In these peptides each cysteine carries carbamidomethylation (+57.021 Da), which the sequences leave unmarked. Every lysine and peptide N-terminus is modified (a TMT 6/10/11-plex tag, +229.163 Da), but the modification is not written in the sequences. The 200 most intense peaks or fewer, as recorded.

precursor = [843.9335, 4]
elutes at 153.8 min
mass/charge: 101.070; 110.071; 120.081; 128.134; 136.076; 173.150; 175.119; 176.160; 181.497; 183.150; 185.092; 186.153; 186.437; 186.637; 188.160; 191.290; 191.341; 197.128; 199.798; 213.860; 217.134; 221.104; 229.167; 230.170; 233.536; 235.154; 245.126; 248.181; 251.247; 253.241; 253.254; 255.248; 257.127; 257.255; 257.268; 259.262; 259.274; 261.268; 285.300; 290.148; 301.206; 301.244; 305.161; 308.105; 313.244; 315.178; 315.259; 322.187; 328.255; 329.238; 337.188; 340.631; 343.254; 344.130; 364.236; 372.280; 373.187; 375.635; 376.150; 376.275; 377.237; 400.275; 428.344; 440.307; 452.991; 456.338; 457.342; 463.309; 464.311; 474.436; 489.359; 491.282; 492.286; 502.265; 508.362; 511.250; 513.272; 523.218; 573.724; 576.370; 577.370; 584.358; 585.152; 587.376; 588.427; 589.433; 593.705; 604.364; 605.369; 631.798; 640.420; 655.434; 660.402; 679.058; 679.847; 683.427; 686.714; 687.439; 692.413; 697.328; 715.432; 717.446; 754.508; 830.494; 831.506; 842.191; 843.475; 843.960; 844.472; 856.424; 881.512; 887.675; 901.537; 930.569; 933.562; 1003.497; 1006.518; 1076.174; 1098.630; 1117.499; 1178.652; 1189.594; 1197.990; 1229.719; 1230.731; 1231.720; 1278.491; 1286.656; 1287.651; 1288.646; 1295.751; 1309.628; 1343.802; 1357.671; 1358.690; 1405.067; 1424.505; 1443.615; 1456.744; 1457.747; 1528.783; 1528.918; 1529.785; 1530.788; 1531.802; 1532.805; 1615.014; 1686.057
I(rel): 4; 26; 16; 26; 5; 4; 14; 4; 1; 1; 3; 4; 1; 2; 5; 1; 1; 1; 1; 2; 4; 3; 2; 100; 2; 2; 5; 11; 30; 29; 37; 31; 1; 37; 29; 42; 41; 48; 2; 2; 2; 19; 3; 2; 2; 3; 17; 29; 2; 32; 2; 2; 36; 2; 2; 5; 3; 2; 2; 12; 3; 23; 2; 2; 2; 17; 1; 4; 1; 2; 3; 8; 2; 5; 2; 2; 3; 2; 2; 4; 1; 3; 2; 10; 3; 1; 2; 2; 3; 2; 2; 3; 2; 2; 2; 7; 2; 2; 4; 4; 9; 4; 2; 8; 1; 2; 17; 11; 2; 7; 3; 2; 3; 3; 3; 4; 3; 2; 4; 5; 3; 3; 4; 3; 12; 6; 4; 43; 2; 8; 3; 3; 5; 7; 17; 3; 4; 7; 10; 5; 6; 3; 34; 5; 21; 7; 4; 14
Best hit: IPFQQHFCAITKPNDCIFPYDFR
Posterior probability: 90%
Calculated mass: 3371.6989 Da | Cleavages seen: 8 of 22 | Observed mass: 3371.705 Da
Labelled peaks: y1 175.119, y2 322.187, y5 697.328, b1 343.254, b2 440.307, b3 587.376, b4 715.432, b9 1358.690, b9(2+) 679.847, y2-NH3 305.161, a1 315.259, a4 687.439, Imm-Q 101.070, Imm-H 110.071, Imm-F 120.081, Imm-Y 136.076, cleaved tag 230.170, reporter 128.134
Probable second peptide in the scan: VAPSVFAVGGYFSR (2+), giving b2 400.275, b4 584.358, b5 683.427, b6 830.494, y8 856.424, b7 901.537, y9 1003.497, y11 1189.594, y12 1286.656

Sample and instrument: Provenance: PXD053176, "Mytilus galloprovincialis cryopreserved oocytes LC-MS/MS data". The biological material was derived from Mytilus galloprovincialis. Experimental condition: material: oocytes; multiplexed conditions: seawater control, DMSO 1.5 M, ethylene glycol 1.5 M, each cryoprotectant with flash freezing or monitored slow freezing; fraction: 8. Peptides were generated by digestion with trypsin. Recorded on LTQ Orbitrap Elite.